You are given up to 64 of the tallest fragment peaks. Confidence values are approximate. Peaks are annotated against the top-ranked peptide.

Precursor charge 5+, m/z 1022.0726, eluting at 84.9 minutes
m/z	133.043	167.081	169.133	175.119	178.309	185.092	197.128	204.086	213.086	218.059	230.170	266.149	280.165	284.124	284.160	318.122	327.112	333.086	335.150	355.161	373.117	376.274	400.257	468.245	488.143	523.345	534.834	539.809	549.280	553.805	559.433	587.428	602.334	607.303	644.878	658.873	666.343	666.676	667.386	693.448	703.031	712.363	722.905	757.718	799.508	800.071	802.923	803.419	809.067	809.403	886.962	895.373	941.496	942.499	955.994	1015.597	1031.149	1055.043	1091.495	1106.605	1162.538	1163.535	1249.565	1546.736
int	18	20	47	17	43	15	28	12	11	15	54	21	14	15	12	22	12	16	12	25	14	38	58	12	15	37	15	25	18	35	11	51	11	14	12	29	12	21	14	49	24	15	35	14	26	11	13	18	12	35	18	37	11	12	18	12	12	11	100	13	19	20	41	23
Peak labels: imm(C(cam)) at 133.043, internal-PS-H2O at 167.081, internal-PV-CO at 169.133, y1 at 175.119, internal-PS at 185.092, internal-PV at 197.128, internal-PD at 213.086, internal-C(cam)G at 218.059, cleaved tag at 230.170, internal-PVS-H2O at 266.149, internal-PVS at 284.160, y2-NH3 at 318.122, internal-C(cam)GD at 333.086, y2 at 335.150, b3++ at 400.257, y4 at 549.280, b5++ at 553.805, a1 at 559.433, b1 at 587.428, b6++ at 602.334, b7++ at 658.873, b13+++ at 666.343, b13+++ isotope at 666.676, b8++ at 722.905, b3 at 799.508, b9++ at 802.923, b9++ isotope at 803.419, b16+++ at 809.067, b16+++ isotope at 809.403, b11++ at 886.962, y7 at 895.373, y9 at 1091.495, b5 at 1106.605, y10 at 1162.538, y10 isotope at 1163.535, y11 at 1249.565, y14 at 1546.736
Match: (tmt)-K(tmt)PDFC(cam)PLQC(cam)PAHSHYQLC(cam)GDSC(cam)PVSC(cam)PSLSAPVGC(cam)ETIC(cam)R
Reliability: good
Formula: C209[13C]8H339N59[15N]2O67S7
Calculated monoisotopic mass: 5105.3249 Da
Precursor error: +0.3 ppm
Share of listed intensity explained: 66%
Bond coverage: 18 of 39
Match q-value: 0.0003
Measured neutral mass: 5105.327 Da
Order not fixed by the main ion series: P2-D3, F4-C5, P10-A11, H12-S13, H14-Q16, L17-C26, P27-L29, P32-V33, G34-E36, T37-I38

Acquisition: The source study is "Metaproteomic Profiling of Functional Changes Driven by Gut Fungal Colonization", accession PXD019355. organism=Mus musculus. Experimental condition: material: jejunal tissue. Peptides were produced with trypsin as the protease. Fragment spectra were generated by HCD and measured on Orbitrap Fusion Lumos.